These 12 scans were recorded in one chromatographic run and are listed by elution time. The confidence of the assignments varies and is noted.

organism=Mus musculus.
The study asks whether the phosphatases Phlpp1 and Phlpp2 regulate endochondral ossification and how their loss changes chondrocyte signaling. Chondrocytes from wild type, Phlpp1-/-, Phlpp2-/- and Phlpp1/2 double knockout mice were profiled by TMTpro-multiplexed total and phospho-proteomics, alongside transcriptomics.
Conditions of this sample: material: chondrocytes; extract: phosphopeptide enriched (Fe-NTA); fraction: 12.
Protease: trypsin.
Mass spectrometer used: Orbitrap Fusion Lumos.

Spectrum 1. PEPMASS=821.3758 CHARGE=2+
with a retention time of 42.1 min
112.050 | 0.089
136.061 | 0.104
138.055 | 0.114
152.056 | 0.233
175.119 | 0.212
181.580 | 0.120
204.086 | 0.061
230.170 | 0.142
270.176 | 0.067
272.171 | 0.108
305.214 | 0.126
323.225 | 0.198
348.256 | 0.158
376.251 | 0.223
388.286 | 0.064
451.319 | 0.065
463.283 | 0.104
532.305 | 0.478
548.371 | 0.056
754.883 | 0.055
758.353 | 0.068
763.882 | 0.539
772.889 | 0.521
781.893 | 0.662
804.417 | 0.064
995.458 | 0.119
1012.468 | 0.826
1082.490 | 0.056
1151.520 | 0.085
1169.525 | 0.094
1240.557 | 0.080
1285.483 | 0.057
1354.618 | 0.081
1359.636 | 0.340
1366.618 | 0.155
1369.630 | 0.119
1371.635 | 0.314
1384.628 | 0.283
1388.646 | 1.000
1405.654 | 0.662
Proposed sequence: [TMTpro]-ASS[Phospho]PSASSSSSFR
Estimated confidence: probable, 90%
Molecular formula: C58[13C]7H106N17[15N]2O28P | Intensity explained: 27% | Residues whose order the peaks leave open: P4-F12
Peaks accounted for: [(1012.468, "y10"), (532.305, "b3-H3PO4"), (376.251, "b1"), (175.119, "y1"), (348.256, "a1"), (305.214, "cleaved tag"), (995.458, "y10-NH3"), (1369.630, "b12-H3PO4"), (463.283, "b2")]

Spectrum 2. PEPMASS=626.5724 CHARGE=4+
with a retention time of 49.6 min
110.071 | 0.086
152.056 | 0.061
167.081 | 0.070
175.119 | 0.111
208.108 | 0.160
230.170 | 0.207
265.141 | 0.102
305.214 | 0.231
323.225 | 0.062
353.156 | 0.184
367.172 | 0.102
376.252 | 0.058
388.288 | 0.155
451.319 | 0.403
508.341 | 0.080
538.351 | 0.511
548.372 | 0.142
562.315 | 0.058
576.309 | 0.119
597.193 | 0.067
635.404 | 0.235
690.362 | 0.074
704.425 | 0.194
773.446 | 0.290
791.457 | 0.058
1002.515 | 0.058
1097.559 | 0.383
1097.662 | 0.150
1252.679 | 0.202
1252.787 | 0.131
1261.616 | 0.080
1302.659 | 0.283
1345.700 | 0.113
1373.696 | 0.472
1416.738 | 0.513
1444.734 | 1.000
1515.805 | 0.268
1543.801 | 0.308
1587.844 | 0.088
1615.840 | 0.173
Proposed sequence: [TMTpro]-GEATAERPGEAAVASS[Phospho]PSK[TMTpro]
Estimated confidence: probable, 90%
Not ruled out: [TMTpro]-GEATAERPGEAAVAS[Phospho]SPSK[TMTpro] [unlikely, 10%]
The fragments leave the site open.
Molecular formula: C90[13C]14H174N25[15N]4O39P | Intensity explained: 59% | Residues whose order the peaks leave open: G1-A3, T4-E10, A14-S16
Peaks accounted for (first sequence): [(1444.734, "b12"), (1416.738, "a12"), (538.351, "y2"), (1373.696, "b11"), (451.319, "y1"), (1543.801, "b13"), (1302.659, "b10"), (1515.805, "a13"), (635.404, "y3"), (305.214, "cleaved tag"), (704.425, "y4-H3PO4"), (1345.700, "a11"), (1002.515, "b7-NH3"), (562.315, "b3"), (791.457, "y5-H3PO4")]

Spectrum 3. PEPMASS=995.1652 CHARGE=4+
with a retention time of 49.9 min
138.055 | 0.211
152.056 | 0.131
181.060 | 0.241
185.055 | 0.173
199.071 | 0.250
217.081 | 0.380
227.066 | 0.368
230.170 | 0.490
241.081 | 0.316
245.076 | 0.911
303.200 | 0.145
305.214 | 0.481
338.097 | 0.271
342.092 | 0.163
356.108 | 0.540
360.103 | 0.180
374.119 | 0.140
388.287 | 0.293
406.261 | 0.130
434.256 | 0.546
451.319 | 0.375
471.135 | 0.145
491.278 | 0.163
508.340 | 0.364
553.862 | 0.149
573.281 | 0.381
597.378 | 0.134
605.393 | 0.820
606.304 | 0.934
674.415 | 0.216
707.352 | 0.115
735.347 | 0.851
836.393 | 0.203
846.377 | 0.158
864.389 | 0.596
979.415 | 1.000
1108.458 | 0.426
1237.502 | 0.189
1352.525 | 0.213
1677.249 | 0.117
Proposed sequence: [TMTpro]-EGDEEDEEDEDEDEEDENDDSK[TMTpro]S[Phospho]PGK[TMTpro]
Estimated confidence: confident, 99%
Molecular formula: C137[13C]21H241N32[15N]6O78P | Intensity explained: 78% | Residues whose order the peaks leave open: E10-S23
Peaks accounted for: [(979.415, "b6"), (606.304, "b3"), (245.076, "int. DE"), (735.347, "b4"), (605.393, "y3"), (864.389, "b5"), (434.256, "b1"), (356.108, "int. DEE-H2O"), (305.214, "cleaved tag"), (1108.458, "b7"), (217.081, "int. DE-CO"), (451.319, "y1"), (227.066, "int. DE-H2O"), (508.340, "y2"), (674.415, "y4-H3PO4"), (1352.525, "b9"), (836.393, "a5"), (1237.502, "b8"), (360.103, "int. DED"), (342.092, "int. DED-H2O"), (491.278, "b2"), (846.377, "b5-H2O"), (553.862, "y5-H3PO4++"), (303.200, "y3++"), (374.119, "int. DEE"), (597.378, "y6-H3PO4++"), (406.261, "a1"), (707.352, "a4")]

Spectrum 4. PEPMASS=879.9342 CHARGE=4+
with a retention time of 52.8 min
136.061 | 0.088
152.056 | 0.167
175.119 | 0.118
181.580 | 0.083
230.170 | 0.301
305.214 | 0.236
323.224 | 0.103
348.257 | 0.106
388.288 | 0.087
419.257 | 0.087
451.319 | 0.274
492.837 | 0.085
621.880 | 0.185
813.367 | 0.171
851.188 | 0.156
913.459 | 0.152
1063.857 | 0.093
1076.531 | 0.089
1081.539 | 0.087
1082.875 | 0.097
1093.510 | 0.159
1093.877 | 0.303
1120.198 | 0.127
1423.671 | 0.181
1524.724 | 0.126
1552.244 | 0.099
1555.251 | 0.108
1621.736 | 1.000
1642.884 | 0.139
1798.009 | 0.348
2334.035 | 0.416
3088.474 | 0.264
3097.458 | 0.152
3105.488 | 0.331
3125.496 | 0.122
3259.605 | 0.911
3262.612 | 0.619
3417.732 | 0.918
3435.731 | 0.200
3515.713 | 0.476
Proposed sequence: [TMTpro]-NSSQQEDSSRES[Phospho]PTLEDEETK[TMTpro]K[TMTpro]
Estimated confidence: probable, 85%
Molecular formula: C123[13C]21H238N33[15N]6O59P | Intensity explained: 26% | Residues whose order the peaks leave open: S2-D7, S8-R10, E11-S12, P13-D17, T20-K21
Peaks accounted for: [(1621.736, "b12-H3PO4"), (1798.009, "y10"), (451.319, "y1"), (305.214, "cleaved tag"), (621.880, "y5++"), (1423.671, "b10"), (1093.510, "b7"), (419.257, "b1"), (492.837, "y3++")]

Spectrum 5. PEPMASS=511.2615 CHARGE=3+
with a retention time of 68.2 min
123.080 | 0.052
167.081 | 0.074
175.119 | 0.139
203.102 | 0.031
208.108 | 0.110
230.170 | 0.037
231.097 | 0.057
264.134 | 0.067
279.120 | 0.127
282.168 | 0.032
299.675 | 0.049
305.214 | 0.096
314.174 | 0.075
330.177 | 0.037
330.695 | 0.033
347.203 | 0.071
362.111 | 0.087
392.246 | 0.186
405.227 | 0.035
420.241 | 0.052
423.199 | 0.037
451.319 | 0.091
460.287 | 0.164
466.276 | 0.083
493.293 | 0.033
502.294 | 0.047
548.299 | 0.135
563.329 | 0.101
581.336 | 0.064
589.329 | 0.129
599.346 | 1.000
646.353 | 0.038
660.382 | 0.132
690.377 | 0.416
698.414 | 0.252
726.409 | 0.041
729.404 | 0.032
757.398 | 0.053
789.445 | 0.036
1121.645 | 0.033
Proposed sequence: [TMTpro]-SSS[Phospho]PVTELTAR
Estimated confidence: likely, 75%
Not ruled out: [TMTpro]-SS[Phospho]SPVTELTAR [unlikely, 20%]
The fragments leave the site open.
Peaks accounted for (first sequence): [(690.377, "y6"), (392.246, "b1"), (460.287, "y4"), (175.119, "y1"), (548.299, "b3-H3PO4"), (589.329, "y5"), (305.214, "cleaved tag"), (347.203, "y3"), (330.177, "y3-NH3"), (789.445, "y7")]

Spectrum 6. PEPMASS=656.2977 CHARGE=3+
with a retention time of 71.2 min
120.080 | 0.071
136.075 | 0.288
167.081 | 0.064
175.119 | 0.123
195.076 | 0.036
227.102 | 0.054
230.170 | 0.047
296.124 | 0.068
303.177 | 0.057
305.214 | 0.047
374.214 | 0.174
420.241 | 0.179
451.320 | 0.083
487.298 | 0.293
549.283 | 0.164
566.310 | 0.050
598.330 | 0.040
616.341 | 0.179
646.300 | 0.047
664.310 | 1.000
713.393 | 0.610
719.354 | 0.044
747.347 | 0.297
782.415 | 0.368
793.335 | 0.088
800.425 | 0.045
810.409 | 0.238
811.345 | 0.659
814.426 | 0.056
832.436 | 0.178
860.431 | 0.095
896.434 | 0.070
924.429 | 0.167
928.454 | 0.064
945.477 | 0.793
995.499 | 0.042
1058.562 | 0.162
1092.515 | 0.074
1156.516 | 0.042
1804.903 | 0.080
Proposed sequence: [TMTpro]-DEDM[Oxidation]LYS[Phospho]PELAQR
Estimated confidence: confident, 99%
Molecular formula: C74[13C]7H129N18[15N]2O32PS | Intensity explained: 83% | Residues whose order the peaks leave open: Y6-S7
Peaks accounted for: [(664.310, "b3"), (945.477, "y8-H3PO4"), (811.345, "b4"), (713.393, "y6"), (782.415, "y7-H3PO4"), (747.347, "b4-CH4SO"), (487.298, "y4"), (136.075, "immonium Y"), (420.241, "b1"), (616.341, "y5"), (374.214, "y3"), (924.429, "b5"), (549.283, "b2"), (1058.562, "y9-H3PO4"), (175.119, "y1"), (860.431, "b5-CH4SO"), (793.335, "b4-H2O"), (896.434, "a5"), (303.177, "y2"), (227.102, "int. PE"), (646.300, "b3-H2O"), (305.214, "cleaved tag"), (1156.516, "b7-H3PO4"), (598.330, "y5-H2O")]

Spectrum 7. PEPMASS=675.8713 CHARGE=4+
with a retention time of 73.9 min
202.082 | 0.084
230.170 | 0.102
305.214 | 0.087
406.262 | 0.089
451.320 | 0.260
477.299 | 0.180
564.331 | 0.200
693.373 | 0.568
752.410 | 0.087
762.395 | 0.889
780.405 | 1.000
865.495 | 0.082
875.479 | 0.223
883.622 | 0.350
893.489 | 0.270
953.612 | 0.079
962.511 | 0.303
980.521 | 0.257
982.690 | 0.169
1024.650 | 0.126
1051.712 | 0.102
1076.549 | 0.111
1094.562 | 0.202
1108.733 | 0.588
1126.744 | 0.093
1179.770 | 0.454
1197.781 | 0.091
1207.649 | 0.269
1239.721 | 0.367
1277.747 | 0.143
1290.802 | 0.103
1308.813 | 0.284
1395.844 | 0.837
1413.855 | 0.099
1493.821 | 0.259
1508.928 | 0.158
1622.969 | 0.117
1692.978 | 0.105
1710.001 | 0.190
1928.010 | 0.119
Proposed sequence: [TMTpro]-TASESISNLSEAGS[Phospho]VK[TMTpro]K[TMTpro]
Estimated confidence: likely, 80%
Not ruled out: [TMTpro]-TASESISNLS[Phospho]EAGSVK[TMTpro]K[TMTpro] [unlikely, 15%]
The fragments leave the site open.
Peaks accounted for (first sequence): [(780.405, "b5"), (762.395, "b5-H2O"), (1395.844, "y8-H3PO4"), (1108.733, "y5-H3PO4"), (693.373, "b4"), (1179.770, "y6-H3PO4"), (883.622, "y2"), (962.511, "b7-H2O"), (1308.813, "y7-H3PO4"), (893.489, "b6"), (1207.649, "b9"), (451.320, "y1"), (1493.821, "y8"), (980.521, "b7"), (875.479, "b6-H2O"), (1094.562, "b8"), (564.331, "b3"), (1710.001, "y11-H3PO4"), (477.299, "b2"), (982.690, "y3"), (1508.928, "y9-H3PO4"), (1277.747, "y6"), (1622.969, "y10-H3PO4"), (1076.549, "b8-H2O"), (1051.712, "y4-H3PO4"), (406.262, "b1"), (752.410, "a5"), (305.214, "cleaved tag"), (202.082, "int. SN"), (865.495, "a6")]

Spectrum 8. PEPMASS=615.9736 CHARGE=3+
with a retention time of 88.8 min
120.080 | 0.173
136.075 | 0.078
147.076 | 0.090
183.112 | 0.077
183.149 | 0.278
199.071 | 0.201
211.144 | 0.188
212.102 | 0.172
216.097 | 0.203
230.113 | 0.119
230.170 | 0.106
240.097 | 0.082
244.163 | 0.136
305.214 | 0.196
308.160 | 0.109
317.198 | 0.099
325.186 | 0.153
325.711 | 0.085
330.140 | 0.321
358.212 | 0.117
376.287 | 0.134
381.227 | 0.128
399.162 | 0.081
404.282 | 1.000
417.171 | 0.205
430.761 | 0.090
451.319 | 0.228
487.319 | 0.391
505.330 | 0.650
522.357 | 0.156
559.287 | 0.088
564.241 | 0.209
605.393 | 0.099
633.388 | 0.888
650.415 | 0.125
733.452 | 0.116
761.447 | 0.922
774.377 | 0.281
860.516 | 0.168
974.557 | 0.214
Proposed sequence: [TMTpro]-VTQQVNPIFSNS[Phospho]Q
Estimated confidence: probable, 95%
Molecular formula: C71[13C]7H126N19[15N]2O28P | Intensity explained: 81% | Residues whose order the peaks leave open: P7-S12
Peaks accounted for: [(404.282, "b1"), (761.447, "b4"), (633.388, "b3"), (505.330, "b2"), (487.319, "b2-H2O"), (330.140, "y3-H3PO4"), (774.377, "y7-H3PO4"), (183.149, "int. PI-CO"), (974.557, "b6"), (564.241, "y5-H3PO4"), (417.171, "y4-H3PO4"), (216.097, "y2-H3PO4"), (305.214, "cleaved tag"), (211.144, "int. PI"), (120.080, "immonium F"), (212.102, "int. NP"), (860.516, "b5"), (325.186, "int. NPI"), (376.287, "a1"), (230.113, "int. TQ"), (358.212, "int. PIF"), (733.452, "a4"), (605.393, "a3"), (147.076, "y1"), (559.287, "int. PIFSN")]

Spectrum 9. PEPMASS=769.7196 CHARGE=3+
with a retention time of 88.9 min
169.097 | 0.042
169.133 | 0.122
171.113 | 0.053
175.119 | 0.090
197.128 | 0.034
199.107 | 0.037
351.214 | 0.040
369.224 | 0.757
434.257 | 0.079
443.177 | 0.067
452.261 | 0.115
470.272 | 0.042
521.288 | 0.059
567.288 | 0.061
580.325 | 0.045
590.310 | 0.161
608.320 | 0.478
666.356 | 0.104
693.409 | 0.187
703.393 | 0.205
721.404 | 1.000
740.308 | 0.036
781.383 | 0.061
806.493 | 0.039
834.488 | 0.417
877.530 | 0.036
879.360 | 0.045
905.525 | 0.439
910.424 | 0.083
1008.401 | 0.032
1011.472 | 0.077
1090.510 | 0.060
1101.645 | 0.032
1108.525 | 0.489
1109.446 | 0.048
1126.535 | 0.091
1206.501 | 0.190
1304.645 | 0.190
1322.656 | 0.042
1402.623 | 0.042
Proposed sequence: [TMTpro]-ESSIIAPVPTEDVDT[Phospho]PPR
Estimated confidence: confident, 99%
Molecular formula: C91[13C]7H161N22[15N]2O37P | Intensity explained: 96% | Residues whose order the peaks leave open: P7-V8, D12-T15
Peaks accounted for: [(721.404, "b4"), (369.224, "y3"), (1108.525, "y10-H3PO4"), (608.320, "b3"), (905.525, "b6"), (834.488, "b5"), (703.393, "b4-H2O"), (1206.501, "y10"), (1304.645, "y12-H3PO4"), (693.409, "a4"), (590.310, "b3-H2O"), (169.133, "int. PV-CO"), (452.261, "y4-H3PO4"), (666.356, "y6-H3PO4"), (175.119, "y1"), (910.424, "y8-H3PO4"), (434.257, "b1"), (1011.472, "y9-H3PO4"), (443.177, "int. PTED"), (567.288, "y5-H3PO4"), (781.383, "y7-H3PO4"), (521.288, "b2"), (171.113, "int. PT-CO"), (1109.446, "y9"), (580.325, "a3"), (879.360, "y7"), (169.097, "int. AP"), (1402.623, "y12"), (351.214, "y3-H2O"), (806.493, "a5"), (199.107, "int. PT"), (877.530, "a6"), (197.128, "int. PV"), (1008.401, "y8"), (1101.645, "b8")]

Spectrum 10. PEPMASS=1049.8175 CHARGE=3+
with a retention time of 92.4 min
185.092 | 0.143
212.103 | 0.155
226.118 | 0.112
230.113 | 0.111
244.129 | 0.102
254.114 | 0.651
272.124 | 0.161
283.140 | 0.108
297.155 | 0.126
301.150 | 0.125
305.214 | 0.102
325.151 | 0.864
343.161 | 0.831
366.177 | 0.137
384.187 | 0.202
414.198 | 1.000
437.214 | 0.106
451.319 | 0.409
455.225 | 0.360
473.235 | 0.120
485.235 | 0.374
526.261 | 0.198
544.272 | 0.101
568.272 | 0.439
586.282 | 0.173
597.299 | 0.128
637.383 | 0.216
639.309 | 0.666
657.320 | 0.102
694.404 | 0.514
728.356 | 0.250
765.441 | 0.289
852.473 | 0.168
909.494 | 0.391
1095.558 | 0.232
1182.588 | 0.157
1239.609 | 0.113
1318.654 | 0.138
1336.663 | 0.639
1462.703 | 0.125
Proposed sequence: [Acetyl]-AASAAATAAASAATAASAASGS[Phospho]PGSGEGSAGGEK[TMTpro]
Estimated confidence: possible, 45%
Not ruled out: [Acetyl]-AASAAATAAAS[Phospho]AATAASAASGSPGSGEGSAGGEK[TMTpro] [unlikely, 35%]; [Acetyl]-AASAAATAAASAAT[Phospho]AASAASGSPGSGEGSAGGEK[TMTpro] [unlikely, 5%]; [Acetyl]-AASAAATAAASAATAAS[Phospho]AASGSPGSGEGSAGGEK[TMTpro] [unlikely, 5%]
The fragments leave the site open.
Peaks accounted for (first sequence): [(414.198, "b5"), (325.151, "b4-H2O"), (343.161, "b4"), (639.309, "b8-H2O"), (254.114, "b3-H2O"), (1336.663, "y12"), (694.404, "y4"), (568.272, "b7-H2O"), (451.319, "y1"), (909.494, "y7"), (485.235, "b6"), (765.441, "y5"), (728.356, "b9"), (1095.558, "y9"), (637.383, "y3"), (586.282, "b7"), (852.473, "y6"), (272.124, "b3"), (1182.588, "y10"), (212.103, "int. ASA-H2O"), (185.092, "b2"), (1318.654, "y12-H2O"), (301.150, "int. ASAA"), (1462.703, "y14-H3PO4"), (1239.609, "y11"), (230.113, "int. ASA"), (657.320, "b8"), (305.214, "cleaved tag"), (244.129, "a3")]

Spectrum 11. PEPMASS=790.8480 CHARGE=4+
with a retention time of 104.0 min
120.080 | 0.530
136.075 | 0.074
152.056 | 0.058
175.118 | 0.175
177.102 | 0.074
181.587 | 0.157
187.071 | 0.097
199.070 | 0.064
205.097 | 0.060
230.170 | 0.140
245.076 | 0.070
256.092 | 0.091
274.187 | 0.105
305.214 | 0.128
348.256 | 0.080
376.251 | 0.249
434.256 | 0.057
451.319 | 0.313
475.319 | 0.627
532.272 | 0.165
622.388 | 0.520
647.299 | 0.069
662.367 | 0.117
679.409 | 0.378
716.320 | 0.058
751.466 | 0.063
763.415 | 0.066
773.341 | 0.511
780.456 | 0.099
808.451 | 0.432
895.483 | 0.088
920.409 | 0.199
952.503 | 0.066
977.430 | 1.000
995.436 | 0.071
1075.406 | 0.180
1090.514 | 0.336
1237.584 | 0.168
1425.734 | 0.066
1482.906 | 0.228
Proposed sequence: [TMTpro]-AVFGESGGGGGSGEDEQFLGFGS[Phospho]DEEVR
Estimated confidence: confident, 99%
Molecular formula: C125[13C]7H196N33[15N]2O53P | Intensity explained: 81% | Residues whose order the peaks leave open: G8-L19, G20-S23
Peaks accounted for: [(977.430, "y9-H3PO4"), (475.319, "b2"), (120.080, "immonium F"), (622.388, "b3"), (773.341, "y7-H3PO4"), (808.451, "b5"), (679.409, "b4"), (1090.514, "y10-H3PO4"), (376.251, "b1"), (920.409, "y8-H3PO4"), (1075.406, "y9"), (175.118, "y1"), (1237.584, "y11-H3PO4"), (532.272, "y4"), (305.214, "cleaved tag"), (274.187, "y2"), (780.456, "a5"), (187.071, "int. GE"), (895.483, "b6"), (348.256, "a1"), (177.102, "int. FG-CO"), (245.076, "int. ED"), (647.299, "y5"), (952.503, "b7"), (205.097, "int. FG"), (716.320, "y6-H3PO4")]

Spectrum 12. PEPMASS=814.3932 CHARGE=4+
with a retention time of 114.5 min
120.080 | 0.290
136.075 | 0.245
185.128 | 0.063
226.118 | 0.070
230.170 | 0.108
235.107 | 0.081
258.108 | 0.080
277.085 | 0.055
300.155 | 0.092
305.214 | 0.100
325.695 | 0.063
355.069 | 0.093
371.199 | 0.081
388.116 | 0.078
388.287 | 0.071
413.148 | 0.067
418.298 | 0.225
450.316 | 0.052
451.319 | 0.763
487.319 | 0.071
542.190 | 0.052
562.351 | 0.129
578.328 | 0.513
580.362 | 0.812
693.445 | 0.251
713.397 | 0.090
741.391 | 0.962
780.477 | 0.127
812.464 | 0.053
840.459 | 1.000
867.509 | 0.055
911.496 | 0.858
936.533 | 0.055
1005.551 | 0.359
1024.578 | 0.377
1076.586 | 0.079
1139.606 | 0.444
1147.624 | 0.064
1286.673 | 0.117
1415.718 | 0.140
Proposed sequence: [TMTpro]-LC[Carbamidomethyl]YVALDFEQEM[Oxidation]ATAASS[Phospho]SSLEK[TMTpro]
Estimated confidence: likely, 70%
Not ruled out: [TMTpro]-LC[Carbamidomethyl]YVALDFEQEM[Oxidation]ATAAS[Phospho]SSSLEK[TMTpro] [unlikely, 15%]; [TMTpro]-LC[Carbamidomethyl]YVALDFEQEM[Oxidation]AT[Phospho]AASSSSLEK[TMTpro] [unlikely, 5%]; [TMTpro]-LC[Carbamidomethyl]YVALDFEQEM[Oxidation]ATAASSS[Phospho]SLEK[TMTpro] [unlikely, 5%]
The fragments leave the site open.
Peaks accounted for (first sequence): [(840.459, "b4"), (741.391, "b3"), (911.496, "b5"), (580.362, "y2"), (451.319, "y1"), (578.328, "b2"), (1139.606, "b7"), (1024.578, "b6"), (120.080, "immonium F"), (693.445, "y3"), (136.075, "immonium Y"), (418.298, "b1"), (1415.718, "b9"), (562.351, "y2-H2O"), (780.477, "y4"), (1286.673, "b8"), (305.214, "cleaved tag"), (300.155, "int. ALD"), (713.397, "a3"), (258.108, "int. EQ"), (185.128, "int. AL"), (867.509, "y5"), (277.085, "int. EM[Oxidation]"), (936.533, "y6-H3PO4"), (812.464, "a4")]